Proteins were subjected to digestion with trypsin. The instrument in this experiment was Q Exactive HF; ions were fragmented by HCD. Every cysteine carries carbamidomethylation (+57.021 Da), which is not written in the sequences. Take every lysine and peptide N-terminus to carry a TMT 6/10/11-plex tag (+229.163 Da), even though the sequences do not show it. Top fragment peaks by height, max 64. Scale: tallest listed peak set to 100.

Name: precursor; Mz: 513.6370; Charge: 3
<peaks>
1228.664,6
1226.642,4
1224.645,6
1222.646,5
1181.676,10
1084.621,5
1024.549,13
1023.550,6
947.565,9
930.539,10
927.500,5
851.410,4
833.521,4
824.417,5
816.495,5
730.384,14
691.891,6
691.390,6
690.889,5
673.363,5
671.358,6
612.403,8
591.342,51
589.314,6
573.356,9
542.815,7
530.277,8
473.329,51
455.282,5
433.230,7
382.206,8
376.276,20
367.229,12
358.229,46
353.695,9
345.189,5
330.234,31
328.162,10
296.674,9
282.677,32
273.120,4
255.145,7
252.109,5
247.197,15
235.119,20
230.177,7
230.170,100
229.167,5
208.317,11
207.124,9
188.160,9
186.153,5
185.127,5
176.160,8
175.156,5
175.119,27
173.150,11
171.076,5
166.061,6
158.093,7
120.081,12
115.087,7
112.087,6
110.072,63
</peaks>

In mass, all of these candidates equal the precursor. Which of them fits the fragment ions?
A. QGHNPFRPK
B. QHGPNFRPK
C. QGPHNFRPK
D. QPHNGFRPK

D fits best.

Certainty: 99%
Interpreted peaks:
- H immonium, 110.072
- R-NH3 immonium, 112.087
- F immonium, 120.081
- internal PH-CO, 207.124
- tag ion, 230.170
- internal PH, 235.119
- internal HN, 252.109
- b3++, 296.674
- a1, 330.234
- b4++, 353.695
- b1, 358.229
- y1, 376.276
- b5++, 382.206
- b2, 455.282
- y2, 473.329
- y7++, 542.815
- y8++, 591.342
- y3-NH3, 612.403
- y5-NH3, 816.495
- y5, 833.521
- y6-NH3, 930.539
- y6, 947.565
- y7, 1084.621
- y8, 1181.676